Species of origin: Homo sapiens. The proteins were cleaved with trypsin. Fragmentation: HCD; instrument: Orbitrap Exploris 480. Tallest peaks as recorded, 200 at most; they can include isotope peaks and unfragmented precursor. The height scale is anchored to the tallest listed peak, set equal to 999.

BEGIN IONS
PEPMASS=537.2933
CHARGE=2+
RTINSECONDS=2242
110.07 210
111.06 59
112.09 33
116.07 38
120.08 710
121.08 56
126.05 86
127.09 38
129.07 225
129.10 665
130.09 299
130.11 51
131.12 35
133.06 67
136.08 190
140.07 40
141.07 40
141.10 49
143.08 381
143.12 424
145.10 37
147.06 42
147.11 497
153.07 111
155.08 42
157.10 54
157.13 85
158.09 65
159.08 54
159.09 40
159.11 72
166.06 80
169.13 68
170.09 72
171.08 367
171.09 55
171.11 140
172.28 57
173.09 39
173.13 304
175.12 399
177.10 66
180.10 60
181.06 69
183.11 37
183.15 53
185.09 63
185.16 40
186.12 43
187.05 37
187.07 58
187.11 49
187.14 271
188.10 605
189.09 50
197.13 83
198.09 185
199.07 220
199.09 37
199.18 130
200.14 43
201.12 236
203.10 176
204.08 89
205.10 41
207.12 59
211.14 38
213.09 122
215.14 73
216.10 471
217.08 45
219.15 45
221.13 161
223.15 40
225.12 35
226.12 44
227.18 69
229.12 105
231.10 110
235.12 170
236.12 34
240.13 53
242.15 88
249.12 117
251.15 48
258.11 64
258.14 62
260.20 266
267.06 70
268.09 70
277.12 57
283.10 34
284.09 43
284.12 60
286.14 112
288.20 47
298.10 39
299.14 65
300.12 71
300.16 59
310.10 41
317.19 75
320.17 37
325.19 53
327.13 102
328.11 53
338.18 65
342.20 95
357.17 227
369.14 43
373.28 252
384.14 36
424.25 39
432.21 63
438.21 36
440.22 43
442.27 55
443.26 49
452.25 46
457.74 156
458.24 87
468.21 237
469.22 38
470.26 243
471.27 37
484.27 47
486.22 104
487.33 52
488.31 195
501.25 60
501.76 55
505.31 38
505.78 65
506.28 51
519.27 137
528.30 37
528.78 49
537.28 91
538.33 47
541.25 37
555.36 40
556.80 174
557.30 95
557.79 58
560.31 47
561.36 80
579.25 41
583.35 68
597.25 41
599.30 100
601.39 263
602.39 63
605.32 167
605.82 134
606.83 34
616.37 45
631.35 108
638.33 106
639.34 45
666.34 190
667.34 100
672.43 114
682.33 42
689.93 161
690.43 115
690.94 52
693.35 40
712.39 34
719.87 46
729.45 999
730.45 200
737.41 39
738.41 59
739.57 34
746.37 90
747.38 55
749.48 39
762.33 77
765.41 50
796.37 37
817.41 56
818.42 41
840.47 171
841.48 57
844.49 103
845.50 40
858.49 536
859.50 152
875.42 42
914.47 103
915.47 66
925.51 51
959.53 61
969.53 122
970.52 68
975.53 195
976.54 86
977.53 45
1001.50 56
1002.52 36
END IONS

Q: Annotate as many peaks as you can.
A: 129.10 y(1)-18, 130.09 y(1)-17, 130.11 y(1)-18 iso1, 147.11 y(1), 188.10 a(2), 198.09 b(2)-18, 199.07 b(2)-17, 199.09 b(2)-18 iso1, 216.10 b(2), 242.15 internal GAL, 258.11 internal EGA, 260.20 y(2), 300.16 internal ALD, 327.13 b(3)-18, 328.11 b(3)-17, 342.20 internal LDL, 357.17 internal GALD, 373.28 y(3), 471.27 y(9)-18(2+), 488.31 y(4), 528.78 precursor-17(2+), 601.39 y(5), 602.39 y(5) iso1, 672.43 y(6), 729.45 y(7), 730.45 y(7) iso1, 840.47 y(8)-18, 841.48 y(8)-18 iso1, 858.49 y(8), 859.50 y(8) iso1, 959.53 y(9)

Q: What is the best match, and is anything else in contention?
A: NTEGALDLLK
How sure: 0.99

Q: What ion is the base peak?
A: The annotation at m/z 729.45 is y(7), which stands for the last 7 residues (GALDLLK), charge 1+.

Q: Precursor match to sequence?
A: Expected m/z 537.2955; deviation -4.1 ppm.

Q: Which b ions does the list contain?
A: b2.